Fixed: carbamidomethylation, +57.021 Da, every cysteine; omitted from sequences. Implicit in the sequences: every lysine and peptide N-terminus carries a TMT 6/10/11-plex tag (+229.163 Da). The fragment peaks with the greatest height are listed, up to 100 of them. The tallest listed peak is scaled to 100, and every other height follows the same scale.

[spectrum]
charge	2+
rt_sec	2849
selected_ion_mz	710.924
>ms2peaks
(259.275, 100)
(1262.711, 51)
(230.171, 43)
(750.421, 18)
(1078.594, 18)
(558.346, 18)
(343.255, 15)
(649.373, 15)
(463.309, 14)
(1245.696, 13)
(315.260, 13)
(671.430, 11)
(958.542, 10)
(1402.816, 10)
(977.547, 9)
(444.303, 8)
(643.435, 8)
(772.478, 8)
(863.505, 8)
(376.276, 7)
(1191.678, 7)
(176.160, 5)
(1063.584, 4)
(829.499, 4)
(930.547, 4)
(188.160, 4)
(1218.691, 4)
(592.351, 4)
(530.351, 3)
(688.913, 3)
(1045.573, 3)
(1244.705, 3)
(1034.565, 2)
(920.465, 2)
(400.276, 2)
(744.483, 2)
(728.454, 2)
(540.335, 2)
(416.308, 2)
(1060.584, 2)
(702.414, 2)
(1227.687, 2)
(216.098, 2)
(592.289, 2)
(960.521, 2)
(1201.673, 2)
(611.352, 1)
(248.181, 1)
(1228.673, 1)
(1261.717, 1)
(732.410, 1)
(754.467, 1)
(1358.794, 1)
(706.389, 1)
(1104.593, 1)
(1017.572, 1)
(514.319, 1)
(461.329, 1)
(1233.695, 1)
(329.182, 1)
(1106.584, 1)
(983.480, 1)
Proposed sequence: LTNLTGESK
Confidence: confident, 99%
Alternative assignments: none found
Share of listed intensity explained: 52% | Cleavages seen: 8 of 8 | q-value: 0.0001 | From protein: Citrate synthase 2 (citZ, P39120) | Location: 277-285 | Organism: Bacillus subtilis | Neutral mass: 1419.833 Da | Residues whose order the peaks leave open: none
Peaks accounted for: internal TN = 216.10 | whole tag = 230.17 | a1 = 315.26 | internal TNL = 329.18 | b1 = 343.26 | y1 = 376.28 | a2 = 416.31 | b2 = 444.30 | y2 = 463.31 | a3 = 530.35 | b3-H2O = 540.34 | b3 = 558.35 | y3 = 592.35 | a4 = 643.44 | y4 = 649.37 | b4 = 671.43 | parent-NH3^2 = 702.41 | y5-H2O = 732.41 | a5 = 744.48 | y5 = 750.42 | b5-H2O = 754.47 | b5 = 772.48 | b6 = 829.50 | y6 = 863.51 | a7 = 930.55 | b7 = 958.54 | y7-NH3 = 960.52 | y7 = 977.55 | b8 = 1045.57 | y8-H2O = 1060.58 | y8 = 1078.59

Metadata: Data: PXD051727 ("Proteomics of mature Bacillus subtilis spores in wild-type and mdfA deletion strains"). Biological source: Bacillus subtilis PY79. Sample details: strain: PY79; material: mature spores; extract: high pH reversed-phase peptide fraction; fraction: 5. Proteolysis was carried out with trypsin. MS used: Orbitrap Fusion.